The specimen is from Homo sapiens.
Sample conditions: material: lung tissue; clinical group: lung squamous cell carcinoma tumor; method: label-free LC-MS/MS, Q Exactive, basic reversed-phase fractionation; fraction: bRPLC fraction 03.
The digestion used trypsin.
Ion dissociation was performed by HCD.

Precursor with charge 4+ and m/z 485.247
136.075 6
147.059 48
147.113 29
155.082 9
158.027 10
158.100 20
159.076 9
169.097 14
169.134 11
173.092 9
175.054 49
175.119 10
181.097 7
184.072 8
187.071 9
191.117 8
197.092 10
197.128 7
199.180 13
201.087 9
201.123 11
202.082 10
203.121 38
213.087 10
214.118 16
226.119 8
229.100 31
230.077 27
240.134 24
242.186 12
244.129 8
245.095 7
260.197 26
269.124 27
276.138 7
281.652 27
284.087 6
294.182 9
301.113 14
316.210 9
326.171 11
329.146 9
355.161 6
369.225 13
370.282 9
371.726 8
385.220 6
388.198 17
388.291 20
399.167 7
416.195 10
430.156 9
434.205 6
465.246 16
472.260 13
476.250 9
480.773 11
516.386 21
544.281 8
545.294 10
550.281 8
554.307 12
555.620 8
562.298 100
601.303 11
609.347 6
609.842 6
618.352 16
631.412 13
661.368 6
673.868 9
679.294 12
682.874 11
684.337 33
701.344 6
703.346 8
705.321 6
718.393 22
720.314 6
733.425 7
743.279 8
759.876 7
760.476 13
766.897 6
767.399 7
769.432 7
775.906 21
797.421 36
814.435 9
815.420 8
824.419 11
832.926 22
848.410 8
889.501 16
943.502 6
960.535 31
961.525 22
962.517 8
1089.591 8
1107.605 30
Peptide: [Carbamyl]-MVNDAEKFAEEDKKLK
Posterior probability: 0.99
Also possible: none in contention
Modifications: carbamylation on the N-terminus; Molecular formula: C83H136N22O29S; Bonds covered: 14 of 15; Source protein: Endoplasmic reticulum chaperone BiP (HSPA5, P11021); Location: 541-556; Observed mass: 1936.959 Da; Stretches of unproven order: none
Assigned peaks: 147.059 [a1] | 147.113 [y1] | 175.054 [b1] | 242.186 [y2-18] | 260.197 [y2] | 301.113 [internal-NDA] | 316.210 [y5^2] | 329.146 [internal-VND] | 370.282 [y3-18] | 371.726 [y6-18^2] | 388.291 [y3] | 430.156 [internal-NDAE] | 472.260 [y8-17^2] | 476.250 [internal-AEKF] | 480.773 [y8^2] | 516.386 [y4] | 545.294 [y9-18^2] | 554.307 [y9^2] | 555.620 [y14^3] | 609.347 [y10-18^2] | 609.842 [y10-17^2] | 618.352 [y10^2] | 631.412 [y5] | 673.868 [y11-18^2] | 682.874 [y11^2] | 718.393 [y12^2] | 766.897 [y13-18^2] | 767.399 [y13-17^2] | 775.906 [y13^2] | 824.419 [y14-17^2] | 832.926 [y14^2] | 889.501 [y7] | 943.502 [y8-17] | 960.535 [y8] | 1089.591 [y9-18] | 1107.605 [y9]